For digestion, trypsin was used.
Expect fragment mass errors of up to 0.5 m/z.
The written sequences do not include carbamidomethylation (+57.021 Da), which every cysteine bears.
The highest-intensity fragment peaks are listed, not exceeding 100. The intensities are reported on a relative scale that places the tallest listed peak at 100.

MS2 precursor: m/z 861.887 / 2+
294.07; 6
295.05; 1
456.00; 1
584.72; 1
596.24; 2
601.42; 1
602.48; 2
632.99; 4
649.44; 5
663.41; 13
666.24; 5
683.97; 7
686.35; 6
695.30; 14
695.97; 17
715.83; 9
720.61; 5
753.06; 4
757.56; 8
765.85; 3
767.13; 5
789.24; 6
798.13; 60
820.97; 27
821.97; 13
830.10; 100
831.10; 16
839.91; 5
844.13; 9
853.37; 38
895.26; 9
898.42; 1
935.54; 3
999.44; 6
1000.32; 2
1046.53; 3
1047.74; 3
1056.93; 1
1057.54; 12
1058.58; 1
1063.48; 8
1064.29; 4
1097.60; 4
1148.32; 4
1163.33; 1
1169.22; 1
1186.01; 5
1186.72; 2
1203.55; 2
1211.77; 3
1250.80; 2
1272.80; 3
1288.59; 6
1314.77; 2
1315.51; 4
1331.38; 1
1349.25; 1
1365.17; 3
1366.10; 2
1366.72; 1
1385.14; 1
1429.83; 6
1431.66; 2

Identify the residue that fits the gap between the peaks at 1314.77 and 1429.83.
For a gap of 115.06, the match is aspartate (D), with residue mass 115.03.

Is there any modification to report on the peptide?
Yes, list oxidation on M2 and oxidation on M15.

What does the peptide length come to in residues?
The peptide has 16 residues.

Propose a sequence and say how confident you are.
AM[Oxidation]DTPKPAGGDEKDM[Oxidation]K
How sure: 99%
Lower-ranked matches: nothing close

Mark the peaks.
{"y2": 294.07, "y5": 666.24, "y8": 895.26, "y10": 1063.48, "y11^2+": 596.24, "y12": 1288.59, "y13^2+": 695.30, "y14^2+": 753.06, "b7": 757.56, "b11": 1057.54, "b13": 1314.77, "b14": 1429.83, "y10-17": 1046.53, "b11 isotope": 1058.58, "y10 isotope": 1064.29}

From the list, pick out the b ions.
b7, b11, b13 and b14.